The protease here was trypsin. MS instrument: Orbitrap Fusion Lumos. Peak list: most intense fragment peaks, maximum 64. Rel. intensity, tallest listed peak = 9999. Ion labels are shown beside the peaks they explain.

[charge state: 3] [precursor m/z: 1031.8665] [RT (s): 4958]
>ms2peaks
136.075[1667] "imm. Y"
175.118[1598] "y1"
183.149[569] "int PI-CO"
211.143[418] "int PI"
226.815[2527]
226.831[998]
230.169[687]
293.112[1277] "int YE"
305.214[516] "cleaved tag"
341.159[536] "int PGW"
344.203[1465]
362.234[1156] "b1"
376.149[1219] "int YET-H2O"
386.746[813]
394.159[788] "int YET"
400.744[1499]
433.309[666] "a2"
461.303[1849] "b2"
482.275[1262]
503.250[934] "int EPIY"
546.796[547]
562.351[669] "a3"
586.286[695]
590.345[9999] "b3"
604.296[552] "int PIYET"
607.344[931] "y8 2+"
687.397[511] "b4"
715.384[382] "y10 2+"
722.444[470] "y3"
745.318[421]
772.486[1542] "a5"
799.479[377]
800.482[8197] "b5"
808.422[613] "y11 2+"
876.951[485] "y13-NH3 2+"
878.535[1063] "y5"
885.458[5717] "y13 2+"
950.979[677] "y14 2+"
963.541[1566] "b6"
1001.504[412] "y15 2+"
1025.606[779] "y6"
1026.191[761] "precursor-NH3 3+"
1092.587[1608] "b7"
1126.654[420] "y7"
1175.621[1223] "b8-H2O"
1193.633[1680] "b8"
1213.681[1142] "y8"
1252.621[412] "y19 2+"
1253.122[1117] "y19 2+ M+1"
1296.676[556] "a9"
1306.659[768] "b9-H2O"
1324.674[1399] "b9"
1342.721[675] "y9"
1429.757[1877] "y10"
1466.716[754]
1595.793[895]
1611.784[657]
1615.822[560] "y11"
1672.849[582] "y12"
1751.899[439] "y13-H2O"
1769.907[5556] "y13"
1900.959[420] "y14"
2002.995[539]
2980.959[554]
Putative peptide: (tmtpro)-GVEPIYETMPGWSESTFGVK(tmtpro)DR [near certain, 99%]
Elemental formula: C127[13C]14H215N29[15N]4O42S; Monoisotopic mass: 3092.5774 Da; Mass error: +0.1 ppm; Matched intensity: 82%